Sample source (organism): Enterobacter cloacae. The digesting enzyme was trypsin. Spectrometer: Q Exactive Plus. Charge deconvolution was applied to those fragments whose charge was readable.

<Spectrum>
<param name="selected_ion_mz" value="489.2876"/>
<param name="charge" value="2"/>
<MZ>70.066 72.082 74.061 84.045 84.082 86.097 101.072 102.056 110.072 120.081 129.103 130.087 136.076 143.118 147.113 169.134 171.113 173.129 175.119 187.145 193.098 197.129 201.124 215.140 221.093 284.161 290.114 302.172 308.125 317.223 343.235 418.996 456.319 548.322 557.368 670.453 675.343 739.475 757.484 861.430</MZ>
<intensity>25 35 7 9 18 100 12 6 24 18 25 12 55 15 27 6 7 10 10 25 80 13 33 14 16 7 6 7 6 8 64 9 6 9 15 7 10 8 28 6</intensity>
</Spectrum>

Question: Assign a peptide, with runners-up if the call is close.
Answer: GYSLTIPVK (prob. 99%)

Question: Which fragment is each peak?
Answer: 70.066 [P immonium] | 72.082 [V immonium] | 74.061 [T immonium] | 84.082 [K-NH3 immonium] | 86.097 [L/I immonium] | 129.103 [y1-H2O] | 130.087 [y1-NH3] | 136.076 [Y immonium] | 147.113 [y1] | 169.134 [int PV-CO] | 173.129 [int SL-CO] | 187.145 [int LT-CO] | 193.098 [a2] | 197.129 [int PV] | 201.124 [int SL] | 215.140 [int LT] | 221.093 [b2] | 284.161 [int SLT-H2O] | 290.114 [b3-H2O] | 302.172 [int SLT] | 308.125 [b3] | 343.235 [y3] | 456.319 [y4] | 557.368 [y5] | 670.453 [y6] | 739.475 [y7-H2O] | 757.484 [y7]

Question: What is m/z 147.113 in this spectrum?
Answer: That's y1 at m/z 147.113, in other words the last residue (K), charge 1+.